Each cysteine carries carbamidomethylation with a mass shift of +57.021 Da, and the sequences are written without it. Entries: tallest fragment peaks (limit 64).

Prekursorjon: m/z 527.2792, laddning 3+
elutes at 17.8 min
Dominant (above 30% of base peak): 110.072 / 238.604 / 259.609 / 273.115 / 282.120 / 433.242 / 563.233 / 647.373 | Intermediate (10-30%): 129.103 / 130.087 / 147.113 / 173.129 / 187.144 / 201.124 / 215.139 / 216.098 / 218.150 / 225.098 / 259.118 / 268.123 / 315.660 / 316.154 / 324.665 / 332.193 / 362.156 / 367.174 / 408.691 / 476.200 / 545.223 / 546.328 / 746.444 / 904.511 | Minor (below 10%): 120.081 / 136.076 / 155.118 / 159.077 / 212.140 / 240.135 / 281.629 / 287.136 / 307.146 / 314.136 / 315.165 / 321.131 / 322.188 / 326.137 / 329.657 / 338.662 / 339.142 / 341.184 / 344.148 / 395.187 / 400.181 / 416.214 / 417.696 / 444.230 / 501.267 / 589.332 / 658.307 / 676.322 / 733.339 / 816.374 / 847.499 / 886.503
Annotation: 147.113 y1 +K; 218.150 y2 +A; 332.193 y3 +N; 433.242 y4 +T; 546.328 y5 +L; 647.373 y6 +T; 746.444 y7 +V; 904.511 y9 +GT; 225.098 b2 +HS; 362.156 b3 +H; 476.200 b4 +N; 238.604 b4^2+; 563.233 b5 +S; 282.120 b5^2+; 676.322 b6 +I; 338.662 b6^2+; 733.339 b7 +G; 367.174 b7^2+; 417.696 b8^2+ +T; 129.103 y1-H2O; 130.087 y1-NH3; 201.124 y2-NH3; 315.165 y3-NH3; 416.214 y4-NH3; 886.503 y9-H2O; 344.148 b3-H2O; 545.223 b5-H2O; 273.115 b5-H2O^2+; 658.307 b6-H2O; 329.657 b6-H2O^2+; 816.374 b8-H2O; 408.691 b8-H2O^2+; 159.077 int GT; 187.144 int TL-CO; 215.139 int TL; 216.098 int TN; 287.136 int TNA; 321.131 int SHN-H2O; 339.142 int SHN; 110.072 immonium H
Putative peptide: HSHNSIGTVTLTNAK (0.99)
Modifications: none
Precursor error: +2.8 ppm
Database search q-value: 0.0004
Precursor neutral mass: 1578.816 Da
Order not shown by the fragments: H1-S2

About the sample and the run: Sample details: material: dried whole insect powder. Digestion protease: trypsin. Instrument for these spectra: Q Exactive HF.